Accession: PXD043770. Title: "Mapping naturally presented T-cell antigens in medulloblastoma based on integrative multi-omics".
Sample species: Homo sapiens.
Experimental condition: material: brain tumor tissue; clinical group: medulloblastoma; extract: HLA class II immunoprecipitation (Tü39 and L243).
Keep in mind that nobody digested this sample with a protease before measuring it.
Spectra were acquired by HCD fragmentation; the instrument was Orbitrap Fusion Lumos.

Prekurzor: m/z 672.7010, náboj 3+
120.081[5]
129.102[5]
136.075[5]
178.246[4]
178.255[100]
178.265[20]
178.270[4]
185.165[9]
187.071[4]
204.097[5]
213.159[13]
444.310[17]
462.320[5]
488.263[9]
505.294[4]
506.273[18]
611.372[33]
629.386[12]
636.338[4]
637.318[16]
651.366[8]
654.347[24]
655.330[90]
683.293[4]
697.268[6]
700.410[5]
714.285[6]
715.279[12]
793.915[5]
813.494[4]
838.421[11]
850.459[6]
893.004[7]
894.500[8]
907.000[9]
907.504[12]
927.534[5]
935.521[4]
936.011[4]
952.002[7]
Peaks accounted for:
- y2+ +GQ, 204.097
- y6+, 700.410
- y7+ +L, 813.494
- y8+ +N, 927.534
- y15++, 894.500
- y16++ +D, 952.002
- b13++, 793.915
- b14++ +L, 850.459
- b15++ +I, 907.000
- b16++ +G, 935.521
- y2-NH3+, 187.071
- imm(Y), 136.075
- b15++ M+1, 907.504
Top candidate: LDIERPTYTNLNRLIGQ
Confidence in the match: confident, 99%
Calculated monoisotopic mass: 2015.0800 Da | Cleavages seen: 9 of 16 | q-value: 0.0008 | Observed mass: 2015.081 Da